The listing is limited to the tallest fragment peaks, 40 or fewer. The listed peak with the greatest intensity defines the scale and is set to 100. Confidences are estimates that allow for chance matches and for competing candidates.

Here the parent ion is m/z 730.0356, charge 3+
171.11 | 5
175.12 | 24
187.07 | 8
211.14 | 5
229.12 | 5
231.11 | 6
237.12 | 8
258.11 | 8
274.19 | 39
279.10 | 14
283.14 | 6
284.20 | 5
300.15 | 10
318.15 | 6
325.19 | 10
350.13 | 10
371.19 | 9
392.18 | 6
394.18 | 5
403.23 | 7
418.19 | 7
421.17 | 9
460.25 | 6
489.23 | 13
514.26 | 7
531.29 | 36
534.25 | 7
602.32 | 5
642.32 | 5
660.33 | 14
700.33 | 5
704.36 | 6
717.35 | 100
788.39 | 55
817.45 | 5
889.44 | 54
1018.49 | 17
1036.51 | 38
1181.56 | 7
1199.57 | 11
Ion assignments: 175.12 = y_1 +R, 274.19 = y_2 +V, 403.23 = y_3 +E, 531.29 = y_4 +Q, 660.33 = y_5 +E, 717.35 = y_6 +G, 788.39 = y_7 +A, 889.44 = y_8 +T, 1036.51 = y_9 +F, 1199.57 = y_10 +Y, 421.17 = b_4, 534.25 = b_5 +L, 704.36 = b_7 +LG, 817.45 = b_8 +L, 514.26 = y_4-NH3, 642.32 = y_5-H2O, 700.33 = y_6-NH3, 1018.49 = y_9-H2O, 1181.56 = y_10-H2O, 171.11 = internal LG, 187.07 = internal GE, 229.12 = internal DL, 258.11 = internal EQ, 279.10 = internal YD, 284.20 = internal LLG, 350.13 = internal AYD, 392.18 = internal YDL
Possible identities:
* AAYDLLGLATYFTAGEQEVR, confident, 99%
Formula: C99H150N24O32 | Precursor mass error: +0.1 ppm | Intensity explained: 84% | Backbone bonds with an ion: 14 of 19 | Order taken from the database: A1-D4, L6-G7, A9-T10

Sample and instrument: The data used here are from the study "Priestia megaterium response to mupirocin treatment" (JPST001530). Taxon: Priestia megaterium NBRC 15308 = ATCC 14581. Experimental condition: strain: NBRC 15308 (ATCC 14581). For digestion, trypsin was used. The instrument was Q Exactive.